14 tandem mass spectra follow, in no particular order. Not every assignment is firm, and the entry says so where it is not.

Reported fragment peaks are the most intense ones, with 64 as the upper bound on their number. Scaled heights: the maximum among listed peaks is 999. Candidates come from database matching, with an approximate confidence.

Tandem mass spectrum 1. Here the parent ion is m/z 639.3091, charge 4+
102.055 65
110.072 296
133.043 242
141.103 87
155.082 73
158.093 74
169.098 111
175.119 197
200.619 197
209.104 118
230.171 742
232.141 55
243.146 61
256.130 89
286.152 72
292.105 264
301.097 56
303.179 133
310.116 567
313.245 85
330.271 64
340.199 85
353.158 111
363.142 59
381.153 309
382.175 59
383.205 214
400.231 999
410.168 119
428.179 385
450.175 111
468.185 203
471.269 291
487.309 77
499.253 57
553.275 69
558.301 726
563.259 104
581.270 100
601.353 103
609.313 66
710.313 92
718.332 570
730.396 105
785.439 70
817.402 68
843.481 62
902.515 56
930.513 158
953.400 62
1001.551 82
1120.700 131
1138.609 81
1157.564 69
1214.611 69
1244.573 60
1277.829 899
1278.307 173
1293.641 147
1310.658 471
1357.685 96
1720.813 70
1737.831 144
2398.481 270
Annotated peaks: y1 +R = 175.119 | y2 +G = 232.141 | y3 +A = 303.179 | y4 +P = 400.231 | y4++ = 200.619 | y5 +A = 471.269 | y6 +S = 558.301 | y7 +C(+57.02) = 718.332 | y8 +V = 817.402 | y13 = 1244.573 | b3 +GDH = 310.116 | b4 +A = 381.153 | b5 +S = 468.185 | b6 +L = 581.270 | b7 +E = 710.313 | b9 +NE = 953.400 | b10 +K(+229.16) = 1310.658 | b15 = 1737.831 | y1-NH3 = 158.093 | y3-NH3 = 286.152 | y4-NH3 = 383.205 | b3-H2O = 292.105 | b4-H2O = 363.142 | b5-H2O = 450.175 | b6-H2O = 563.259 | b10-NH3 = 1293.641 | b15-NH3 = 1720.813 | a4 = 353.158 | a6 = 553.275 | AP-CO internal = 141.103 | PG internal = 155.082 | AP internal = 169.098 | HA internal = 209.104 | PGT internal = 256.130 | PGTGD internal = 428.179 | EK(+229.16) internal = 487.309 | NEK(+229.16) internal = 601.353 | ENEK(+229.16) internal = 730.396 | immonium E = 102.055 | immonium H = 110.072 | immonium C(cam) = 133.043 | tag ion = 230.171
Match: GDHASLENEK(+229.16)PGTGDVC(+57.02)SAPAGR - 0.99

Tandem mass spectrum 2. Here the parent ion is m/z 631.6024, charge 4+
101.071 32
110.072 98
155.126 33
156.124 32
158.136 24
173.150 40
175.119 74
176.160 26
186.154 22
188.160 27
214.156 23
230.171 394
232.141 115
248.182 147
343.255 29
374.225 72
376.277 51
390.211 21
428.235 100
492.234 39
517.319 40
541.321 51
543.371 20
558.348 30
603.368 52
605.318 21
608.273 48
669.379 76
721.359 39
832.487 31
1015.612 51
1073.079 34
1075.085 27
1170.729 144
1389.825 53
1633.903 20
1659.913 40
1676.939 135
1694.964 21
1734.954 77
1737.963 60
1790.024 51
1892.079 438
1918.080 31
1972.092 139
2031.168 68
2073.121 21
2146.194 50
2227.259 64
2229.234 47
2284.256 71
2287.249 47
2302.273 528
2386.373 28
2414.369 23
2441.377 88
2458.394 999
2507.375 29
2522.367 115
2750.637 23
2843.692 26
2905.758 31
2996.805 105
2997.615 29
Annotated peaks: y1 +R = 175.119 | y2 +G = 232.141 | y5 +K(+229.16)NE = 832.487 | y8 +K(+229.16)AE = 1389.825 | y11 +GTE = 1676.939 | y12 +I = 1790.024 | y13 +Q = 1918.080 | y14 +L = 2031.168 | y15 +D = 2146.194 | b2 +(+229.16)-M(+15.99)D = 492.234 | b3 +L = 605.318 | y11-NH3 = 1659.913 | b2-CH4SO = 428.235 | b3-CH4SO = 541.321 | b4-CH4SO = 669.379 | b14-CH4SO = 2227.259 | immonium Q = 101.071 | tag ion = 230.171
Match: (+229.16)-M(+15.99)DLQIGTEK(+229.16)AEK(+229.16)NEGR via the M+1 peak - 0.90

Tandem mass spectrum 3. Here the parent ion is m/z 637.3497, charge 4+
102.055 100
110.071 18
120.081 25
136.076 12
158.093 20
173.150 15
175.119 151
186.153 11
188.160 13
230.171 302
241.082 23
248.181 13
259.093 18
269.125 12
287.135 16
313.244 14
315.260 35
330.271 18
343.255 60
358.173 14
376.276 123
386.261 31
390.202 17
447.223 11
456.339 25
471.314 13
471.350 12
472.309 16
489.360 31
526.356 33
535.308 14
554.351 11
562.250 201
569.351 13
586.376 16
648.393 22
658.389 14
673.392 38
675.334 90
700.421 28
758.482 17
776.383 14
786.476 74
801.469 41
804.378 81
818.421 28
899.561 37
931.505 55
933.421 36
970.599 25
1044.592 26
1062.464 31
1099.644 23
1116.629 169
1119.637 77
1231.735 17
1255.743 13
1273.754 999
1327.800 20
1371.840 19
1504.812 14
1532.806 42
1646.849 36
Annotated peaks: y1 +K(+229.16) = 376.276 | y2 +L = 489.360 | y3 +N(-17.03) = 586.376 | y4 +N = 700.421 | y5 +T = 801.469 | y8 +K(+229.16)NV = 1371.840 | b1 +(+229.16)-C(+57.02) = 390.202 | b2 +G = 447.223 | b3 +D = 562.250 | b4 +L = 675.334 | b5 +E = 804.378 | b6 +E = 933.421 | b7 +E = 1062.464 | b9 +LK(+229.16) = 1532.806 | b10 +N = 1646.849 | y2-H2O = 471.350 | y3-NH3 = 569.351 | a5 = 776.383 | a9 = 1504.812 | immonium E = 102.055 | tag ion = 230.171
Match: (+229.16)-C(+57.02)GDLEEELK(+229.16)NVTNN(-17.03)LK(+229.16) - 0.70; or none of these - 0.30

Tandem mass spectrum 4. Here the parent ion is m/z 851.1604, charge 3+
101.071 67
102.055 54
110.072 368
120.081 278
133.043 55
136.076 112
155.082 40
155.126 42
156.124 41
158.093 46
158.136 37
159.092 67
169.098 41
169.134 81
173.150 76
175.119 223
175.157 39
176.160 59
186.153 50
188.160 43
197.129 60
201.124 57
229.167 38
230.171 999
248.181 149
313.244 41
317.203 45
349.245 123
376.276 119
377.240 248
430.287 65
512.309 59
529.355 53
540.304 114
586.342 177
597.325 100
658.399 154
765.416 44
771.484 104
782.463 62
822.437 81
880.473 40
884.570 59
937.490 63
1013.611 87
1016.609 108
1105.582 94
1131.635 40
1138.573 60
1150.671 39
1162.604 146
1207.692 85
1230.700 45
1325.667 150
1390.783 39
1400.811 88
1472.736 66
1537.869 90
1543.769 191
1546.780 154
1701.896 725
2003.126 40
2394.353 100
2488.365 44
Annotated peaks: y1 +R = 175.119 | y6 = 1016.609 | y7 +D = 1131.635 | y8 +V = 1230.700 | y10 +GL = 1400.811 | y11 +H = 1537.869 | b1 +(+229.16)-S = 317.203 | b2 +L = 430.287 | b3 +V = 529.355 | b4 +E = 658.399 | b5 +I = 771.484 | b6 +I = 884.570 | b7 +E = 1013.611 | b8 +H = 1150.671 | b9 +G = 1207.692 | y1-NH3 = 158.093 | immonium Q = 101.071 | immonium E = 102.055 | immonium H = 110.072 | tag ion = 230.171
Match: (+229.16)-SLVEIIEHGLVDEQQK(+229.16)VR via the M+1 peak - 0.99

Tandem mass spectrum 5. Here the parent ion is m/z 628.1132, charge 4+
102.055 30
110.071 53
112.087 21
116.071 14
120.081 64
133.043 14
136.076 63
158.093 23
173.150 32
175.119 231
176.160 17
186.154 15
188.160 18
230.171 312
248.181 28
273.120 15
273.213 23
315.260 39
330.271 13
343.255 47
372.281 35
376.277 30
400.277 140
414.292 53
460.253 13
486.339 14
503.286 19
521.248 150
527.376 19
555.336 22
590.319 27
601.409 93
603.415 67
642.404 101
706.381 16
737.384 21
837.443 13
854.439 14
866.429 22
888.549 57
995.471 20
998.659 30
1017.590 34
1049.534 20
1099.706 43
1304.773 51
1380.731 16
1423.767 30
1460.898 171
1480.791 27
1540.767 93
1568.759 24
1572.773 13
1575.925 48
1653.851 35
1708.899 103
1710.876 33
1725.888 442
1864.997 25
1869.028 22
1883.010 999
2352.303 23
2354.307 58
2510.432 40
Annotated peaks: y1 +R = 175.119 | y3 +K(+229.16)A = 603.415 | y9 = 1460.898 | y10 +N(+0.98) = 1575.925 | b2 +(+229.16)-AL = 414.292 | b3 +I = 527.376 | b4 +D = 642.404 | b7 +YEN(+0.98) = 1049.534 | y1-NH3 = 158.093 | a1 = 273.213 | immonium E = 102.055 | immonium R-NH3 = 112.087 | immonium Y = 136.076 | tag ion = 230.171
Match: (+229.16)-ALIDYEN(+0.98)SNK(+229.16)ALDK(+229.16)AR - 0.75; or none of these - 0.25

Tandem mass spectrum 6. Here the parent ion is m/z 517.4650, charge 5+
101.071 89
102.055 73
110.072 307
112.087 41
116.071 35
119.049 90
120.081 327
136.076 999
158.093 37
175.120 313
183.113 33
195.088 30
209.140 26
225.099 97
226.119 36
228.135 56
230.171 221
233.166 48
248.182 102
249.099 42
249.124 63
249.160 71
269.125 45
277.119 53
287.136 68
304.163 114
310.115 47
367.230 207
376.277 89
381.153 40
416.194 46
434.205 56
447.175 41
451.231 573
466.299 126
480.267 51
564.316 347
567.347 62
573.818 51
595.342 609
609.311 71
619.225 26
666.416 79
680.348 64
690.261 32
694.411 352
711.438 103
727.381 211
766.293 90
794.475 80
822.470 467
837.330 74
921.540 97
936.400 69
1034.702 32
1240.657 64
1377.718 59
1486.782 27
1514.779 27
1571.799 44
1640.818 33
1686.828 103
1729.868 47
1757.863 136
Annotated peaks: y1 +R = 175.120 | y2 +E = 304.163 | y3 +F = 451.231 | y3++ = 226.119 | y4 +L = 564.316 | y5 +Y = 727.381 | b1 +(+229.16)-H = 367.230 | b2 +V = 466.299 | b3 +E = 595.342 | b4 +V = 694.411 | b5 +Q = 822.470 | b6 +V = 921.540 | b9 +FGD = 1240.657 | b10 +H = 1377.718 | b11 +H = 1514.779 | b12 +G = 1571.799 | b13 +N(+0.98) = 1686.828 | b14 +A = 1757.863 | y1-NH3 = 158.093 | y2-NH3 = 287.136 | y3-NH3 = 434.205 | a3 = 567.347 | a4 = 666.416 | a5 = 794.475 | a11 = 1486.782 | a14 = 1729.868 | HG internal = 195.088 | VQ internal = 228.135 | FE-CO internal = 249.124 | FE internal = 277.119 | GDH internal = 310.115 | HGN(+0.98)A internal = 381.153 | GDHH internal = 447.175 | immonium Q = 101.071 | immonium E = 102.055 | immonium H = 110.072 | immonium R-NH3 = 112.087 | immonium F = 120.081 | immonium Y = 136.076 | tag ion = 230.171
Match: (+229.16)-HVEVQVFGDHHGN(+0.98)AVYLFER - 0.95

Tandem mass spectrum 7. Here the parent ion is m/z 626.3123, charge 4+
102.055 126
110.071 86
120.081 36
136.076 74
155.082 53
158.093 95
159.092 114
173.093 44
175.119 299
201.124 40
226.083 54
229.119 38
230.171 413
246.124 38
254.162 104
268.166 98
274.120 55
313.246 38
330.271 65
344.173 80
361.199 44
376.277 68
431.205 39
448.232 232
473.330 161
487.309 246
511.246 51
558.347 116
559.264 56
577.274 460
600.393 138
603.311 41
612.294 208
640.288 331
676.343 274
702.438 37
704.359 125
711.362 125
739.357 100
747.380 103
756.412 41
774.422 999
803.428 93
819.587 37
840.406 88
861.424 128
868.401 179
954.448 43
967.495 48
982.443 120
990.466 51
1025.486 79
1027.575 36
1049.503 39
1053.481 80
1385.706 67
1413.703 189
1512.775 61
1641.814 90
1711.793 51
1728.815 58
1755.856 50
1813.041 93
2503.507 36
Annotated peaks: y1 +R = 175.119 | y2 +W = 361.199 | y3 +S = 448.232 | y4 +E = 577.274 | y5 +V = 676.343 | y6 +A = 747.380 | y7 +N = 861.424 | y8 +E = 990.466 | y14 = 1728.815 | b2 +(+229.16)-KE = 487.309 | b3 +A = 558.347 | b5 +TD = 774.422 | b7 +PR = 1027.575 | b10 +PC(+57.02)E = 1413.703 | b11 +V = 1512.775 | b12 +E = 1641.814 | b13 +N = 1755.856 | y1-NH3 = 158.093 | y2-NH3 = 344.173 | y3-NH3 = 431.205 | y4-H2O = 559.264 | y14-NH3 = 1711.793 | b5-H2O = 756.412 | a1 = 330.271 | a10 = 1385.706 | AT-H2O internal = 155.082 | AT internal = 173.093 | EV-CO internal = 201.124 | EV internal = 229.119 | SW-CO internal = 246.124 | PR internal = 254.162 | SW internal = 274.120 | PRPC(+57.02) internal = 511.246 | PRPC(+57.02)E internal = 640.288 | PRPC(+57.02)EV internal = 739.357 | immonium E = 102.055 | immonium W = 159.092 | tag ion = 230.171
Match: (+229.16)-KEATDPRPC(+57.02)EVENAVESWR - 0.75; or K(+229.16)EATDPRPC(+57.02)EVENAVESWR - 0.20
Localization is not certain.

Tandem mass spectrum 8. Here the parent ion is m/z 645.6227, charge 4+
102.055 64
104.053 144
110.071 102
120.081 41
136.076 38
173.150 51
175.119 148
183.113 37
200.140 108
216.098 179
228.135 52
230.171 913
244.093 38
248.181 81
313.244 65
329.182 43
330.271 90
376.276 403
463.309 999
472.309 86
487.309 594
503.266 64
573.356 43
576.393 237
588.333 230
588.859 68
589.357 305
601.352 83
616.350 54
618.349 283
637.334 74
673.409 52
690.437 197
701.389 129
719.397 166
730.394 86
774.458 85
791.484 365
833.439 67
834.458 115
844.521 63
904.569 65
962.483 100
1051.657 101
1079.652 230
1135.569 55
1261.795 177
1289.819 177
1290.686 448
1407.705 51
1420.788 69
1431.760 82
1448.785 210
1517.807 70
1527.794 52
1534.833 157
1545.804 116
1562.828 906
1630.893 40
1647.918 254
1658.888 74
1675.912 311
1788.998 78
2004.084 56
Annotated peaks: y1 +K(+229.16) = 376.276 | y2 +S = 463.309 | y3 +L = 576.393 | y4 +N = 690.437 | y5 +T = 791.484 | y6 +I = 904.569 | b2 +K(+229.16)E = 487.309 | b3 +M = 618.349 | b4 +T = 719.397 | b5 +N = 833.439 | b6 +E = 962.483 | b8 +EK(+229.16) = 1448.785 | b9 +N = 1562.828 | b10 +I = 1675.912 | b11 +I = 1788.998 | b13 +TN = 2004.084 | y4-NH3 = 673.409 | y5-NH3 = 774.458 | b4-H2O = 701.389 | b8-NH3 = 1431.760 | b9-NH3 = 1545.804 | b10-NH3 = 1658.888 | a1 = 330.271 | a8 = 1420.788 | a9 = 1534.833 | a10 = 1647.918 | NI-CO internal = 200.140 | TN internal = 216.098 | NI internal = 228.135 | NE internal = 244.093 | ITN internal = 329.182 | K(+229.16)N internal = 472.309 | EK(+229.16)N internal = 601.352 | EEK(+229.16) internal = 616.350 | NEEK(+229.16) internal = 730.394 | immonium E = 102.055 | immonium M = 104.053 | tag ion = 230.171
Match: K(+229.16)EMTNEEK(+229.16)NIITNLSK(+229.16) - 0.95

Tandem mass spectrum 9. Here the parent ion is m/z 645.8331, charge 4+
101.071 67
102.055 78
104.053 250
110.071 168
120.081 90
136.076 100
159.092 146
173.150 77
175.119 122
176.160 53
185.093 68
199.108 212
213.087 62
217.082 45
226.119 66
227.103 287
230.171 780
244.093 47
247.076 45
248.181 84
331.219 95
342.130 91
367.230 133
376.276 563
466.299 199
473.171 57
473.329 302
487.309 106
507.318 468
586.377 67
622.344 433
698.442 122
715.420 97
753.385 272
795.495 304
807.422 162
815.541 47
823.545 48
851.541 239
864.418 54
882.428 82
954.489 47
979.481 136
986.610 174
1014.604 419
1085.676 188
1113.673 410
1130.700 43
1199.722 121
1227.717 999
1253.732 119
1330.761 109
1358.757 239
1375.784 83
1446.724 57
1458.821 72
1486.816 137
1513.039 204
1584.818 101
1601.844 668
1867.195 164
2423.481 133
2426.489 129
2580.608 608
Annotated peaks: y1 +K(+229.16) = 376.276 | y2 +M = 507.318 | y3 +D = 622.344 | y4 +M = 753.385 | y5 +E = 882.428 | y6 +P = 979.481 | b1 +(+229.16)-T = 331.219 | b3 +YK(+229.16) = 851.541 | b4 +Y = 1014.604 | b5 +V = 1113.673 | b6 +N = 1227.717 | b7 +M = 1358.757 | b8 +Q = 1486.816 | b9 +D = 1601.844 | y5-H2O = 864.418 | b9-NH3 = 1584.818 | a3 = 823.545 | a4 = 986.610 | a5 = 1085.676 | a6 = 1199.722 | a7 = 1330.761 | a8 = 1458.821 | DP-CO internal = 185.093 | PE-CO internal = 199.108 | DP internal = 213.087 | PE internal = 227.103 | QD internal = 244.093 | MD internal = 247.076 | DPE internal = 342.130 | DPEM internal = 473.171 | immonium Q = 101.071 | immonium E = 102.055 | immonium M = 104.053 | immonium Y = 136.076 | tag ion = 230.171
Match: (+229.16)-TYK(+229.16)YVNMQDPEMDMK(+229.16) - 0.99

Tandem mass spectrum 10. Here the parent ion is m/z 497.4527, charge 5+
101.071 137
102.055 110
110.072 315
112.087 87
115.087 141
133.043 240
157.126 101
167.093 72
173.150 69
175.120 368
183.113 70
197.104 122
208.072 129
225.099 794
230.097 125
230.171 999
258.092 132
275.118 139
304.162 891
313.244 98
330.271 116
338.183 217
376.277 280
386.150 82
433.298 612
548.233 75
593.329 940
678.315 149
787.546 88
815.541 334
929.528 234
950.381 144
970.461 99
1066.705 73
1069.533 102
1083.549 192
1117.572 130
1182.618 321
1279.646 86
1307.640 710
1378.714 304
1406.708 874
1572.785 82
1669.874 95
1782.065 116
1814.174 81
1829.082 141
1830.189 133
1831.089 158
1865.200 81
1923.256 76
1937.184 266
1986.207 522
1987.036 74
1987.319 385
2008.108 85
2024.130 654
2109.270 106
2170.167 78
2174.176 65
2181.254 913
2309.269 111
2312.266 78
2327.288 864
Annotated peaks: y1 +K(+229.16) = 376.277 | y2 +G = 433.298 | y3 +C(+57.02) = 593.329 | b2 +SH = 225.099 | b3 +L = 338.183 | b8 = 950.381 | b9 +K(+229.16) = 1307.640 | b10 +V = 1406.708 | a2 = 197.104 | a9 = 1279.646 | a10 = 1378.714 | PC(+57.02)Q internal = 386.150 | immonium Q = 101.071 | immonium E = 102.055 | immonium H = 110.072 | immonium C(cam) = 133.043 | tag ion = 230.171
Match: SHLAC(+57.02)HEDK(+229.16)VPC(+57.02)QVC(+57.02)GK(+229.16) - 0.99

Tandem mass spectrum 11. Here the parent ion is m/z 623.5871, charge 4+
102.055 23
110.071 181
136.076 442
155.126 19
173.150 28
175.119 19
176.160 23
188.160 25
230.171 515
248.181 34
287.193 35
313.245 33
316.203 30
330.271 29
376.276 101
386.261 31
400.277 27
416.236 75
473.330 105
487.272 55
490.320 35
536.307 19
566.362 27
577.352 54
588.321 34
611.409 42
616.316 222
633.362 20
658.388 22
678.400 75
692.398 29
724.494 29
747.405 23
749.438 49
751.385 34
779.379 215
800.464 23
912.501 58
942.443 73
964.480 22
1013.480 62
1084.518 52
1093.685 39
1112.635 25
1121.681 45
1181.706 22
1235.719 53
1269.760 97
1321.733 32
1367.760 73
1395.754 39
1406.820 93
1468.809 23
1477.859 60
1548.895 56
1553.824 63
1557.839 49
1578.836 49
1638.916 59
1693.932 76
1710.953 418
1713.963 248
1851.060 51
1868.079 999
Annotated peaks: y1 +K(+229.16) = 376.276 | y2 +N = 490.320 | y3 +S = 577.352 | y4 +T = 678.400 | y5 +A = 749.438 | y6 +Y = 912.501 | y7 +K(+229.16) = 1269.760 | y8 +H = 1406.820 | y9 +A = 1477.859 | y10 +A = 1548.895 | b2 +(+229.16)-AD = 416.236 | b3 +A = 487.272 | b4 +E = 616.316 | b5 +Y = 779.379 | b6 +Y = 942.443 | b7 +A = 1013.480 | b8 +A = 1084.518 | b10 +HK(+229.16) = 1578.836 | y11-H2O = 1693.932 | a4 = 588.321 | a5 = 751.385 | AHK(+229.16) internal = 566.362 | HK(+229.16)Y internal = 658.388 | immonium E = 102.055 | immonium H = 110.071 | immonium Y = 136.076 | tag ion = 230.171
Match: (+229.16)-ADAEYYAAHK(+229.16)YATSNK(+229.16) via the M+1 peak - 0.99

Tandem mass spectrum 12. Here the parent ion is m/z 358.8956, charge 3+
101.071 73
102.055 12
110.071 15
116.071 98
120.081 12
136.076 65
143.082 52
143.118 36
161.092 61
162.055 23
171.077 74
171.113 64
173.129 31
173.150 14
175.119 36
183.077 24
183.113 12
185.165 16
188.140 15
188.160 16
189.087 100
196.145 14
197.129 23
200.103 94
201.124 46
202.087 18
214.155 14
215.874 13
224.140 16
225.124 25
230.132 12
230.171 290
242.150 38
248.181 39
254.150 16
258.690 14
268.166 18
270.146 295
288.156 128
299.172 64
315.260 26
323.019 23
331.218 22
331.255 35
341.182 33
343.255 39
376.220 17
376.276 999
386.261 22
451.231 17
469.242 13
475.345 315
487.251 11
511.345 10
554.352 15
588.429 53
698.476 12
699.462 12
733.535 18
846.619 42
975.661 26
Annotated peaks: y1 +K(+229.16) = 376.276 | y2 +V = 475.345 | y3 +L = 588.429 | b2 +ST = 189.087 | b3 +V = 288.156 | b5 +AQ = 487.251 | y4-H2O = 698.476 | y4-NH3 = 699.462 | b2-H2O = 171.077 | b3-H2O = 270.146 | b4-H2O = 341.182 | b5-H2O = 469.242 | a2 = 161.092 | VA-CO internal = 143.118 | VA internal = 171.113 | TV-CO internal = 173.129 | TV-H2O internal = 183.113 | AQ internal = 200.103 | TV internal = 201.124 | QL-CO internal = 214.155 | QL internal = 242.150 | VAQ internal = 299.172 | immonium Q = 101.071 | tag ion = 230.171
Match: STVAQLVK(+229.16) - 0.99

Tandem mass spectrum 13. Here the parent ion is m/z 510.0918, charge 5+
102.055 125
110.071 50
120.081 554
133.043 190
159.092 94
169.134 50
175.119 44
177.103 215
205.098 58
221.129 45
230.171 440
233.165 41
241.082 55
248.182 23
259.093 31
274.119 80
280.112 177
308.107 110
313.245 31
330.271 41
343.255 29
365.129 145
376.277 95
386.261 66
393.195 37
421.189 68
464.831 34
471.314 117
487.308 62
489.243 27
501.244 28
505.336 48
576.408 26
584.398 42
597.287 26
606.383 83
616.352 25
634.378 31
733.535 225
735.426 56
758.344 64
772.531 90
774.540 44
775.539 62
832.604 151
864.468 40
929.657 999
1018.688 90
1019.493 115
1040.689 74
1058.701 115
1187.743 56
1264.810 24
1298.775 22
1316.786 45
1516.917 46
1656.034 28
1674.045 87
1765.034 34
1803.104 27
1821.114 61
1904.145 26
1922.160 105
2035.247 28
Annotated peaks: y1 +K(+229.16) = 376.277 | y2 +K(+229.16) = 733.535 | y3 +V = 832.604 | y4 +P = 929.657 | y5 +E = 1058.701 | y6 +E = 1187.743 | y7 +E = 1316.786 | y8 +K(+229.16) = 1674.045 | y9 +F = 1821.114 | y10 +T = 1922.160 | y11 +I = 2035.247 | b2 +GF = 205.098 | b3 +C(+57.02) = 365.129 | y5-H2O = 1040.689 | y7-H2O = 1298.775 | y8-H2O = 1656.034 | y9-H2O = 1803.104 | y10-H2O = 1904.145 | a2 = 177.103 | EE-H2O internal = 241.082 | EE internal = 259.093 | FC(+57.02)-CO internal = 280.112 | FC(+57.02) internal = 308.107 | C(+57.02)FI internal = 421.189 | K(+229.16)E internal = 487.308 | FK(+229.16) internal = 505.336 | TFK(+229.16) internal = 606.383 | K(+229.16)EE internal = 616.352 | FK(+229.16)E internal = 634.378 | TFK(+229.16)E internal = 735.426 | immonium E = 102.055 | immonium F = 120.081 | immonium C(cam) = 133.043 | tag ion = 230.171
Match: GFC(+57.02)FITFK(+229.16)EEEPVK(+229.16)K(+229.16) - 0.99

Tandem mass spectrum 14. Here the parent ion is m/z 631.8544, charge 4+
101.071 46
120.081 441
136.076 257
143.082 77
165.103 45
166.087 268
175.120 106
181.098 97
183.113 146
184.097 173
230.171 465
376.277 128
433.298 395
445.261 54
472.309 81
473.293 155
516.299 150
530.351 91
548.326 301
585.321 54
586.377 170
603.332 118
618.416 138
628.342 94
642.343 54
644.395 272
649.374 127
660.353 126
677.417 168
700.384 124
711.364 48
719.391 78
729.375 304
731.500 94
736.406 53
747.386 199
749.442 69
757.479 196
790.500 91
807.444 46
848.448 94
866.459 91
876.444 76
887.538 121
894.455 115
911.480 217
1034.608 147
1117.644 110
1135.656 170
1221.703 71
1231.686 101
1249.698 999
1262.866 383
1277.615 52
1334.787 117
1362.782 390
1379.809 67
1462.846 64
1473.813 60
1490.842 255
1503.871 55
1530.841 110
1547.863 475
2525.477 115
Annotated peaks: y1 +K(+229.16) = 376.277 | y2 +G = 433.298 | y3 +N(+0.98) = 548.326 | y4 +T = 649.374 | y5 +S = 736.406 | y6 +A = 807.444 | b4 = 887.538 | b5 +F = 1034.608 | b6 +T = 1135.656 | b7 +N = 1249.698 | b8 +L = 1362.782 | b9 +Q = 1490.842 | b10 +G = 1547.863 | b6-H2O = 1117.644 | b7-H2O = 1231.686 | b9-NH3 = 1473.813 | b10-NH3 = 1530.841 | a7 = 1221.703 | a8 = 1334.787 | a9 = 1462.846 | AA internal = 143.082 | immonium Q = 101.071 | immonium F = 120.081 | tag ion = 230.171
Match: (+229.16)-NK(+229.16)GEFTNLQGVAASTN(+0.98)GK(+229.16) - 0.99

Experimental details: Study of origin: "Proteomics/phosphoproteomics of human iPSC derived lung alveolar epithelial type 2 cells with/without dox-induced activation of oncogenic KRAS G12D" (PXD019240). The sample is from Homo sapiens. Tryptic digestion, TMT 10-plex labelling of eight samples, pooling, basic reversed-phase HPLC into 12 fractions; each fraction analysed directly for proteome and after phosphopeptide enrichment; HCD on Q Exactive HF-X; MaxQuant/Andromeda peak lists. Peptides were generated by digestion with trypsin. Mass spectrometer: Q Exactive HF-X. Where isotope peaks gave a fragment's charge, it was converted to its singly charged m/z.